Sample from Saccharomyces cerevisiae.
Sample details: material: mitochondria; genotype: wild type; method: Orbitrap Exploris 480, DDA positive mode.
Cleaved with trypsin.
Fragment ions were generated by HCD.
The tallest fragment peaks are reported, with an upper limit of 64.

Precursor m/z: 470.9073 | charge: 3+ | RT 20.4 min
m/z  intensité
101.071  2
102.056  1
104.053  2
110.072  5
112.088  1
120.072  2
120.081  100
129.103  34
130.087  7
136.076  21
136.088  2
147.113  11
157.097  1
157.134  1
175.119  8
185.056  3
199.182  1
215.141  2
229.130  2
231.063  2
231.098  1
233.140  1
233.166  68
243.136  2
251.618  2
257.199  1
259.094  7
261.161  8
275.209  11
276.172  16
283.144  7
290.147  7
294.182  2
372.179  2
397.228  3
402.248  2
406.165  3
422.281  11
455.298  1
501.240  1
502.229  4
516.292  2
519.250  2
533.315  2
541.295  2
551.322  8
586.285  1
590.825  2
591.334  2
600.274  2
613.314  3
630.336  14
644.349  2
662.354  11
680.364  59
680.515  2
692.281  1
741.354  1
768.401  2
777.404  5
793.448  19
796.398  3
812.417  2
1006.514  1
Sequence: DDVNRPVIPN[Deamidated]DR [0.85]
Elemental formula: C58H95N19O22; Monoisotopic mass: 1409.6899 Da; Bond coverage: 7 of 11; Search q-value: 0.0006; From protein: Large ribosomal subunit protein mL46 (MRPL17, P36528); Protein's organism: Saccharomyces cerevisiae
Fragment ions: 112.088 [imm(R-NH3)]; 175.119 [y(1)+]; 231.063 [b(2)+]; 251.618 [y(4)++]; 290.147 [y(2)+]; 502.229 [y(4)+]; 541.295 [y(9)++]; 590.825 [y(10)++]; 600.274 [b(5)+]; 768.401 [a(7)+]; 796.398 [b(7)+]